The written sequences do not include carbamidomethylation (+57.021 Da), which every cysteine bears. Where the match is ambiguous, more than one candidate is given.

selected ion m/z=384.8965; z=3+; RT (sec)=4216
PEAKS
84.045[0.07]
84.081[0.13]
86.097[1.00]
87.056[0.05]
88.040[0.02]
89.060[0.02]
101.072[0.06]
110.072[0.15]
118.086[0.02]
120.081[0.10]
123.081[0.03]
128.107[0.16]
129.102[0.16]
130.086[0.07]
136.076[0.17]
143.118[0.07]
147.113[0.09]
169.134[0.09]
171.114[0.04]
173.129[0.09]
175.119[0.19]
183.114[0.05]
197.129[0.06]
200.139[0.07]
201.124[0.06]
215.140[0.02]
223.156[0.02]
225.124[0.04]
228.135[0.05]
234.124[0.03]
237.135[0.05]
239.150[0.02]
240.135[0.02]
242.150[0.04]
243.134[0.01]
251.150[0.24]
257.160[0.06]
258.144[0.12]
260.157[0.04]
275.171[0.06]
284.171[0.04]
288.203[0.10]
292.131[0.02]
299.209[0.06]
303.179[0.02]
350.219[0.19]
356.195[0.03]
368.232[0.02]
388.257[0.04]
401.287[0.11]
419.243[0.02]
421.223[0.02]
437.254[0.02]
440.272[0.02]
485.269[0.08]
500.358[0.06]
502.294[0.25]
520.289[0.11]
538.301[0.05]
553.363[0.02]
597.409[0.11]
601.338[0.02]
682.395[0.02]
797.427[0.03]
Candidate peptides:
#1 LHVSTINLQK [99%]
Modified residues: none
Formula: C51H89N15O15
Error: +1.2 ppm
Intensity explained: 64%
Bonds covered: 9 of 9
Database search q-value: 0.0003
Neutral mass: 1151.668 Da
Order not fixed by the main ion series: none
Peak identities:
mz,ion
86.10,immonium L/I
502.29,y4
251.15,b2
350.22,b3
129.10,y1-H2O
110.07,immonium H
84.08,immonium K-NH3
258.14,y2-NH3
520.29,y9++
147.11,y1
485.27,y4-NH3
200.14,internal-IN-CO
84.05,immonium Q-NH3
130.09,y1-NH3
101.07,immonium Q
257.16,y2-H2O
275.17,y2
197.13,internal-TI-H2O
538.30,b5
237.14,internal-HV
228.14,internal-IN
87.06,immonium N
388.26,y3
242.15,internal-LQ
356.20,internal-NLQ
215.14,internal-TI
437.25,b4
419.24,b4-H2O
223.16,a2

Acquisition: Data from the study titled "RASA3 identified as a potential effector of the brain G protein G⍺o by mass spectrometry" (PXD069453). The sample material stems from Mus musculus. Protease: trypsin. These spectra were measured on Q Exactive Plus.